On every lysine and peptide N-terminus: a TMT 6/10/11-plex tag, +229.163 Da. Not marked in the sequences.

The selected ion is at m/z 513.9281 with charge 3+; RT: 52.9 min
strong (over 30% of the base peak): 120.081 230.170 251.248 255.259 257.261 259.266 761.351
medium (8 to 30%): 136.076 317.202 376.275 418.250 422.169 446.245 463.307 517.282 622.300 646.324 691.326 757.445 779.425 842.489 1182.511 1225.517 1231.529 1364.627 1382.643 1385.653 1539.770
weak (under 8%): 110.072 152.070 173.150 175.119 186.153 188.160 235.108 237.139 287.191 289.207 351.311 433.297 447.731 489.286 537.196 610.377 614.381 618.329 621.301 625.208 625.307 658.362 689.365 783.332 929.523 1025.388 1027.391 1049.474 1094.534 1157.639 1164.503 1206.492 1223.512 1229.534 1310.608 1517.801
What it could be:
1. SEAEDFFSK, carrying a sodium ion in place of a proton (+21.982 Da) at an undetermined site - 90%
Fragment annotation: Imm-F (120.081), intact tag (230.170), a1 (289.207), b1 (317.202), y1 (376.275), a2 (418.250), b2 (446.245), y5++ (447.731), y2 (463.307), a3 (489.286), b3 (517.282), y3 (610.377), a4 (618.329), b4 (646.324), y4 (757.445), b5 (783.332), y7 (1094.534), b8 (1164.503), precursor (1539.770)

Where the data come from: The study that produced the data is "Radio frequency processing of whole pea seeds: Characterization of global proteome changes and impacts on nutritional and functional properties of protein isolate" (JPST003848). The biological material was derived from Lathyrus oleraceus subsp. oleraceus. Experimental condition: material: seed protein isolate. The proteins underwent trypsin digestion. Acquired on Q Exactive.